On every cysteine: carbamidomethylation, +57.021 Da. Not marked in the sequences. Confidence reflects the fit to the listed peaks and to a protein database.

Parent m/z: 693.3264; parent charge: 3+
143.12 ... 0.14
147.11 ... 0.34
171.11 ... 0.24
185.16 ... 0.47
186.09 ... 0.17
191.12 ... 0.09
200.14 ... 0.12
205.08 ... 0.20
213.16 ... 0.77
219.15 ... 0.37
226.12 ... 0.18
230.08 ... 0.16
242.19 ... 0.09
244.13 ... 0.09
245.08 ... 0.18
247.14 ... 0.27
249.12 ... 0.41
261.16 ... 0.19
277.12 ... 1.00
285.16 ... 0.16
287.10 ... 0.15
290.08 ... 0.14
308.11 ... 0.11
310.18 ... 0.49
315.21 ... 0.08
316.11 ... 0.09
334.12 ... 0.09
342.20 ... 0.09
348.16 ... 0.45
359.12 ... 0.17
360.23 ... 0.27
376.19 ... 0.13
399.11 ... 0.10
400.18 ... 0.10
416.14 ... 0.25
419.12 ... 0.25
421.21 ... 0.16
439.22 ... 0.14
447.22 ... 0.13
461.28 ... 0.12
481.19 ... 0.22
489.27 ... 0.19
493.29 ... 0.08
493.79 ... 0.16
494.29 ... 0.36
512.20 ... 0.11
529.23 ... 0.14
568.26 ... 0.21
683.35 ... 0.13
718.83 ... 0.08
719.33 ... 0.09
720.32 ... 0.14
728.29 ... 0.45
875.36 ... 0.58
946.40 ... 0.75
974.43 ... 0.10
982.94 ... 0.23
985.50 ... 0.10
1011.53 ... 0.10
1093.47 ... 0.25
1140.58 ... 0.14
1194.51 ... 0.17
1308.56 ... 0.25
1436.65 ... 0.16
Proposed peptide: IGNDEIKNTFAFCEEYK
Est. probability: 99%
Monoisotopic mass: 2076.9463 Da | Precursor mass error: +5.3 ppm | Backbone bonds with an ion: 16 of 16 | From protein: M18 family aminopeptidase (Cthe_0726, A3DDD2) | Taxon: Acetivibrio thermocellus | Residues whose order the peaks leave open: none
Fragment matches: y7 946.40 | y6 875.36 | y2 310.18 | y5 728.29 | y1 147.11 | int. GNDE 416.14 | y10 1308.56 | int. CEE 419.12 | y8 1093.47 | b2 171.11 | y16^2+ 982.94 | y4 568.26 | int. NDE 359.12 | y9 1194.51 | y11 1436.65 | y3-18 421.21 | b3 285.16 | int. GND 287.10 | a2 143.12 | b5 529.23 | y3 439.22 | b5-17 512.20 | b9 985.50 | b4 400.18 | y16-17^2+ 974.43 | y11^2+ 13C 719.33 | y11^2+ 718.83

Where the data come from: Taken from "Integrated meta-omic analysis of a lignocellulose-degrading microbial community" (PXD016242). The sample: organism: SEM1b microbial consortium (Ruminiclostridium thermocellum, Coprothermobacter proteolyticus, Methanothermobacter thermautotrophicus and others); material: cells from culture; medium: spruce cellulose medium; time: 23 h. Cleaved with trypsin. Instrument = Q Exactive; fragmentation = HCD.